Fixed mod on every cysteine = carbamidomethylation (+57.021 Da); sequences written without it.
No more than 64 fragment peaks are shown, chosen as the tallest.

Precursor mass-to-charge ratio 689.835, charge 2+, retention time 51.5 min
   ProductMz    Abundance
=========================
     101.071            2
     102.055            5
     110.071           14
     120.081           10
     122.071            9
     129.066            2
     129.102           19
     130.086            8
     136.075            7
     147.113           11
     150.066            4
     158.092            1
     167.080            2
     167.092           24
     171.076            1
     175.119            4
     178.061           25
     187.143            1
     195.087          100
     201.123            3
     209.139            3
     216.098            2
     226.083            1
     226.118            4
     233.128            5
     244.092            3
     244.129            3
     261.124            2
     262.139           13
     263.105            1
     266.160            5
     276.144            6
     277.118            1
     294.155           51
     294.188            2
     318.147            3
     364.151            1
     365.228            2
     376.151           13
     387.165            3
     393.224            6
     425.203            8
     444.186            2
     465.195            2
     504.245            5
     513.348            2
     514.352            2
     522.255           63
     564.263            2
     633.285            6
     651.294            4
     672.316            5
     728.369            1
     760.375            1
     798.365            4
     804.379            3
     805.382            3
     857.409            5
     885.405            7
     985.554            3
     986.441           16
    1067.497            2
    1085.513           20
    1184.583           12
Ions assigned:
| m/z | ion |
|---|---|
| 147.113 | y1 +K |
| 262.139 | y2 +D |
| 425.203 | y3 +Y |
| 522.255 | y4 +P |
| 651.294 | y5 +E |
| 798.365 | y6 +F |
| 885.405 | y7 +S |
| 986.441 | y8 +T |
| 1085.513 | y9 +V |
| 1184.583 | y10 +V |
| 195.087 | b2 +GH |
| 294.155 | b3 +V |
| 393.224 | b4 +V |
| 728.369 | b7 +TSF |
| 857.409 | b8 +E |
| 129.102 | y1-H2O |
| 130.086 | y1-NH3 |
| 244.129 | y2-H2O |
| 504.245 | y4-H2O |
| 633.285 | y5-H2O |
| 1067.497 | y9-H2O |
| 276.144 | b3-H2O |
| 167.092 | a2 |
| 266.160 | a3 |
| 365.228 | a4 |
| 201.123 | VT internal |
| 233.128 | PY-CO internal |
| 261.124 | PY internal |
| 277.118 | FE internal |
| 364.151 | SFE internal |
| 376.151 | PYD internal |
| 465.195 | TSFE internal |
| 102.055 | imm E |
| 110.071 | imm H |
| 120.081 | imm F |
| 136.075 | imm Y |
Assignment: GHVVTSFEPYDK
Assignment confidence: almost certain
Modified residues: none
Molecular formula: C63H91N15O20
Order taken from the database: G1-H2

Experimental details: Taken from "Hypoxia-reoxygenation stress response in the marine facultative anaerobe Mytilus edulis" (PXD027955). Sample source (organism): Mytilus edulis. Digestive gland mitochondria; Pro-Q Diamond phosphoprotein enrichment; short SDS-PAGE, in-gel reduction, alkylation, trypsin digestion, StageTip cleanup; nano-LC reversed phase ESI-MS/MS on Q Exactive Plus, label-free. Conditions of this sample: material: digestive gland mitochondria; extract: phosphoprotein enrichment; treatment: hypoxia-reoxygenation (10 min anoxia, 15 min reoxygenation). Enzyme used for proteolysis: trypsin.